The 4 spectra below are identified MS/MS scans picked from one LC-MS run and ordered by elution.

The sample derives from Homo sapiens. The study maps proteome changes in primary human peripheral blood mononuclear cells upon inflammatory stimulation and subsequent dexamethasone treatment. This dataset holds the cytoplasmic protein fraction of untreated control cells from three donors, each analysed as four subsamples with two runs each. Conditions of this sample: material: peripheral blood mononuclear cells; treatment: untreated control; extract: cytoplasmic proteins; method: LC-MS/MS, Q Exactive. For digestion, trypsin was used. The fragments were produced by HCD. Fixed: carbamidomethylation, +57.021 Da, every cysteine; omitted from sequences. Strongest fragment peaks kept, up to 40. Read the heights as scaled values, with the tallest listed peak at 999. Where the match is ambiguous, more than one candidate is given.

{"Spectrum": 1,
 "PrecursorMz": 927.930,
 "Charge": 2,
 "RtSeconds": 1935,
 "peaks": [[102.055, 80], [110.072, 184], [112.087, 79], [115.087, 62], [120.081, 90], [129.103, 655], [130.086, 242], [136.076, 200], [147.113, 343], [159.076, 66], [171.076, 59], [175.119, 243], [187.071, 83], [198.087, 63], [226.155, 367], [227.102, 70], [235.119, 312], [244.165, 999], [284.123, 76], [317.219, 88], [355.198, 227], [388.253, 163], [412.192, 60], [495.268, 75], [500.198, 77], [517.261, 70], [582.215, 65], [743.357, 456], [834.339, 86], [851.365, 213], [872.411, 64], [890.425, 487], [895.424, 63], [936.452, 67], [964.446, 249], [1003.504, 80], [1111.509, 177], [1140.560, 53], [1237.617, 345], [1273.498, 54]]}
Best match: GEGGTTNPHIFPEGSEPK isolated at M+1 - 90%
Calculated monoisotopic mass: 1852.8592 Da
Share of listed intensity explained: 84%
From protein: Ubiquitin thioesterase OTUB1 (OTUB1, Q96FW1)
Organism: Homo sapiens
Observed mass: 1853.845 Da (M+1 peak)
Annotation: 147.11 [y1 +K], 244.17 [y2 +P], 517.26 [y5 +GSE], 743.36 [y7 +PE], 890.43 [y8 +F], 1003.50 [y9 +I], 1140.56 [y10 +H], 1237.62 [y11 +P], 187.07 [b2 +GE], 851.37 [b9], 964.45 [b10 +I], 1111.51 [b11 +F], 129.10 [y1-H2O], 130.09 [y1-NH3], 226.16 [y2-H2O], 355.20 [y3-H2O], 872.41 [y8-H2O], 834.34 [b9-NH3], 159.08 [a2], 936.45 [a10], 227.10 [internal-PE], 235.12 [internal-PH], 284.12 [internal-PEG], 495.27 [internal-PHIF], 500.20 [internal-PEGSE], 102.06 [imm E], 110.07 [imm H], 120.08 [imm F]

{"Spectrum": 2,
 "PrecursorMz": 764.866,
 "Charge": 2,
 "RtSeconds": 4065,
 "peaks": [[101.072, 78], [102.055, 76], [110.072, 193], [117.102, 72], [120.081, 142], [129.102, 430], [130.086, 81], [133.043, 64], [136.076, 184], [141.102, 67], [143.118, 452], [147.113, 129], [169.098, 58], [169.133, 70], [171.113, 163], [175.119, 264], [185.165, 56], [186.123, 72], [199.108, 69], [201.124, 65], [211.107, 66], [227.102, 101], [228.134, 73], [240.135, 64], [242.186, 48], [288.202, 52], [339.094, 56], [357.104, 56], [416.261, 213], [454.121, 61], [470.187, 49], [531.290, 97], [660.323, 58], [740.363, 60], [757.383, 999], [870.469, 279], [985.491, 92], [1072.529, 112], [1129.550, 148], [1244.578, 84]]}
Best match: GINN[+0.9840]GSDLPEDQLR - 98%
Calculated monoisotopic mass: 1527.7165 Da
Share of listed intensity explained: 63%
From protein: Cytohesin-4 (CYTH4, Q9UIA0)
Organism: Homo sapiens
Observed mass: 1527.717 Da
Annotation: 175.12 [y1 +R], 288.20 [y2 +L], 416.26 [y3 +Q], 531.29 [y4 +D], 660.32 [y5 +E], 757.38 [y6 +P], 870.47 [y7 +L], 985.49 [y8 +D], 1072.53 [y9 +S], 1129.55 [y10 +G], 1244.58 [y11 +N[+0.9840]], 171.11 [b2 +GI], 740.36 [y6-NH3], 143.12 [a2], 199.11 [internal-PE-CO], 227.10 [internal-PE], 228.13 [internal-IN], 470.19 [internal-PEDQ], 101.07 [imm Q], 102.06 [imm E]

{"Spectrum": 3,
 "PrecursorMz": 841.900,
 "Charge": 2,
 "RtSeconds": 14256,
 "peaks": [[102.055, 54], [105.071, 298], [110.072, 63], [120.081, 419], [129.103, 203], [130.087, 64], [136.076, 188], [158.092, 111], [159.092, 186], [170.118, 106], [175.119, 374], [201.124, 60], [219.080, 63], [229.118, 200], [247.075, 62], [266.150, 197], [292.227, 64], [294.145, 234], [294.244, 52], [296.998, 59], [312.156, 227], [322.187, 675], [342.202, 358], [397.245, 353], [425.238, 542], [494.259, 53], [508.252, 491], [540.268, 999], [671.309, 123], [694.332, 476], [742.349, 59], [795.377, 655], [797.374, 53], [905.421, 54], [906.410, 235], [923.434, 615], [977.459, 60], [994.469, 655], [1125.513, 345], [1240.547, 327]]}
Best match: Q[+0.9840]SLLDMAQTWGEFR - 85%; alternatively QSLLDMAQTWGEFR isolated at M+1 - 10%
Calculated monoisotopic mass: 1681.7770 Da
Share of listed intensity explained: 81%
From protein: Branched-chain-amino-acid aminotransferase, mitochondrial (BCAT2, O15382)
Organism: Homo sapiens
Observed mass: 1681.785 Da
Annotation under the best match: 175.12 [y1 +R], 322.19 [y2 +F], 508.25 [y4 +GE], 694.33 [y5 +W], 795.38 [y6 +T], 923.43 [y7 +Q], 994.47 [y8 +A], 1125.51 [y9 +M], 1240.55 [y10 +D], 158.09 [y1-NH3], 905.42 [y7-H2O], 906.41 [y7-NH3], 977.46 [y8-NH3], 312.16 [b3-H2O], 425.24 [b4-H2O], 540.27 [b5-H2O], 671.31 [b6-H2O], 742.35 [b7-H2O], 102.06 [a1], 201.12 [internal-SL], 219.08 [internal-DM-CO], 229.12 [internal-LD], 247.08 [internal-DM], 342.20 [internal-LLD], 120.08 [imm F], 159.09 [imm W]

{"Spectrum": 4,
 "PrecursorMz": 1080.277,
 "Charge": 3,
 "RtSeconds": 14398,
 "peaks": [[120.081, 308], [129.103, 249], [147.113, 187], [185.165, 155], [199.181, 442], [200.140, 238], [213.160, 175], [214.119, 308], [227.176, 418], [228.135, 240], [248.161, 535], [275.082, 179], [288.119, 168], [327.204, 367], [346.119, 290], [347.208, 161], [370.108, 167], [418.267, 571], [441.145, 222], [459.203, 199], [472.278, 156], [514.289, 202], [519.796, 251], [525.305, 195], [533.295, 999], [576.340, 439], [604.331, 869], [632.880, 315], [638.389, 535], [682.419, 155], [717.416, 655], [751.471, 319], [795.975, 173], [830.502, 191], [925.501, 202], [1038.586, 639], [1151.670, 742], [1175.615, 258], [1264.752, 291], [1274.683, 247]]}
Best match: LLTADPKVEAILVNIFGGIVNCAIIAN[+0.9840]GITK - 99%
Calculated monoisotopic mass: 3237.8047 Da
Share of listed intensity explained: 91%
From protein: Succinate--CoA ligase [GDP-forming] subunit beta, mitochondrial (SUCLG2, Q96I99)
Organism: Homo sapiens
Observed mass: 3237.809 Da
Annotation: 147.11 [y1 +K], 248.16 [y2 +T], 418.27 [y4 +GI], 533.30 [y5 +N[+0.9840]], 604.33 [y6 +A], 717.42 [y7 +I], 830.50 [y8 +I], 1175.62 [y11 +NCA], 1274.68 [y12 +V], 227.18 [b2 +LL], 514.29 [b5 +TAD], 1038.59 [b10], 519.80 [b10^2+], 1151.67 [b11 +I], 576.34 [b11^2+], 1264.75 [b12 +L], 632.88 [b12^2+], 682.42 [b13^2+ +V], 795.98 [b15^2+ +NI], 129.10 [y1-H2O], 199.18 [a2], 185.17 [internal-LV-CO], 200.14 [internal-NI-CO], 213.16 [internal-LV], 214.12 [internal-VN], 228.14 [internal-NI], 275.08 [internal-NC], 288.12 [internal-TAD], 327.20 [internal-LVN], 346.12 [internal-NCA], 459.20 [internal-NCAI], 525.31 [internal-PKVEA], 638.39 [internal-PKVEAI], 120.08 [imm F]